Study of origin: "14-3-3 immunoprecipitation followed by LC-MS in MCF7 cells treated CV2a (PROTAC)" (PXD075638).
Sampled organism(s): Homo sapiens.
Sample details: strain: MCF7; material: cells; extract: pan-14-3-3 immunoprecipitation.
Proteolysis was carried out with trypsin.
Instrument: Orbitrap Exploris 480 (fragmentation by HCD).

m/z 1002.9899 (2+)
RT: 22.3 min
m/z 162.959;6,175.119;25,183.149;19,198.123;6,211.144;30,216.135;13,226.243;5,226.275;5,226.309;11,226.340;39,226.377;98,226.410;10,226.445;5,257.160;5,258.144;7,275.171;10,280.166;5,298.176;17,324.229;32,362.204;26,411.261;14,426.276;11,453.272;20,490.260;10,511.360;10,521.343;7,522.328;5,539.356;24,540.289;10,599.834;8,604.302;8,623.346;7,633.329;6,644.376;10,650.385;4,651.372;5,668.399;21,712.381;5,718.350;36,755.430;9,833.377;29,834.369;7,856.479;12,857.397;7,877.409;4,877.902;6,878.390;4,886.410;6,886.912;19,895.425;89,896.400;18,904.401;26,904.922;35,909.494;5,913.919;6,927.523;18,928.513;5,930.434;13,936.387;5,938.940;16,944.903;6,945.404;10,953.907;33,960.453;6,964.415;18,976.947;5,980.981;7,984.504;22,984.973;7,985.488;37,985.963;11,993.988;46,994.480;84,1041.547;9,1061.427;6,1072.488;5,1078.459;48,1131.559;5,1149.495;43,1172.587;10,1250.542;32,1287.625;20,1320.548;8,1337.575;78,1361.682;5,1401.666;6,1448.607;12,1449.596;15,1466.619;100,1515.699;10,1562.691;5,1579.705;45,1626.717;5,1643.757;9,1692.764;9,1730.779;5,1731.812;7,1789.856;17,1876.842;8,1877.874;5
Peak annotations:
275.17 → y2
362.20 → y3
490.26 → y4
604.30 → y5
718.35 → y6
833.38 → y7
964.42 → y8
1078.46 → y9
1149.50 → y10
1250.54 → y11
1337.58 → y12
1466.62 → y13
1579.71 → y14
1789.86 → y16
895.43 → y16(2+)
938.94 → y17(2+)
216.14 → b2
426.28 → b4
539.36 → b5
668.40 → b6
755.43 → b7
856.48 → b8
927.52 → b9
1041.55 → b10
1172.59 → b11
1287.63 → b12
1401.67 → b13
1515.70 → b14
1643.76 → b15
257.16 → y2-18
258.14 → y2-17
1061.43 → y9-17
1320.55 → y12-17
1448.61 → y13-18
1449.60 → y13-17
1562.69 → y14-17
886.41 → y16-18(2+)
886.91 → y16-17(2+)
930.43 → y17-17(2+)
198.12 → b2-18
521.34 → b5-18
522.33 → b5-17
650.39 → b6-18
651.37 → b6-17
909.49 → b9-18
857.40 → b16-17(2+)
511.36 → a5
993.99 → p-18(2+)
994.48 → p-17(2+)
183.15 → PL-28 internal
211.14 → PL internal
280.17 → SPL-18 internal
298.18 → SPL internal
324.23 → PLI internal
411.26 → SPLI internal
453.27 → PLIE internal
Rank 1: KSPLIESTANMDNNQSQK
How sure: 0.99
Elemental formula: C81H137N25O32S
Calculated monoisotopic mass: 2003.9582 Da
Precursor mass error: +3.5 ppm
Explained intensity: 68%
Backbone bonds with an ion: 15 of 17
Source protein: Protein phosphatase 1 regulatory subunit 12A (PPP1R12A, O14974)
Residues: 298-315
Order not shown by the fragments: P3-L4, Q17-K18